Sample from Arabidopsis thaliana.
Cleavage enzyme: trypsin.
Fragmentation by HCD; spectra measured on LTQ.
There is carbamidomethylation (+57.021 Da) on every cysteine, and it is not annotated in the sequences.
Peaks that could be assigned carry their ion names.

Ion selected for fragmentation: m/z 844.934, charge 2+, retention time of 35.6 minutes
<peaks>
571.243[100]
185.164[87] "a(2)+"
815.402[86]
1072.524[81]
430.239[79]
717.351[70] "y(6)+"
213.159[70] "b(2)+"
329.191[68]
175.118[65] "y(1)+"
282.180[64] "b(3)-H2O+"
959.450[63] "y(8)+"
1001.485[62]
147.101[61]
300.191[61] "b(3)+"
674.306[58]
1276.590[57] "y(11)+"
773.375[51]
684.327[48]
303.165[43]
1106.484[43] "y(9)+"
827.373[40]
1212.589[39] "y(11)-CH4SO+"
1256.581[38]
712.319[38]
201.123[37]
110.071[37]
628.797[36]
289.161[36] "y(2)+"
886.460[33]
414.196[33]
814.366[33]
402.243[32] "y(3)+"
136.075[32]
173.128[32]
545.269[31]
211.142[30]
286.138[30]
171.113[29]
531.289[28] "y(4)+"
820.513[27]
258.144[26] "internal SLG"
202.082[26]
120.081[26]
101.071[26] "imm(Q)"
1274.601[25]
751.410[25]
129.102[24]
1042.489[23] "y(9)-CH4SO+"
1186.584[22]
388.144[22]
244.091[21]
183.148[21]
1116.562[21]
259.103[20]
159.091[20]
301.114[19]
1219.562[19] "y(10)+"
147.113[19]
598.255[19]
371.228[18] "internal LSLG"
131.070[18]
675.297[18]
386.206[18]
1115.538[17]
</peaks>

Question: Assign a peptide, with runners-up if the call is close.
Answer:
#1 VLSLGLM[Oxidation]NQGEELNR: near certain, 99%

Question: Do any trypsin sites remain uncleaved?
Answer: Missed sites: 0.

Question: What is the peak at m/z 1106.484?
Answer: mz=1106.484; ion=y(9)+; description=the last 9 residues (MNQGEELNR), charge 1+

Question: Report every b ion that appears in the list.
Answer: b2 and b3.

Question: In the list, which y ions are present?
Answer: y1, y2, y3, y4, y6, y8, y9, y10 and y11.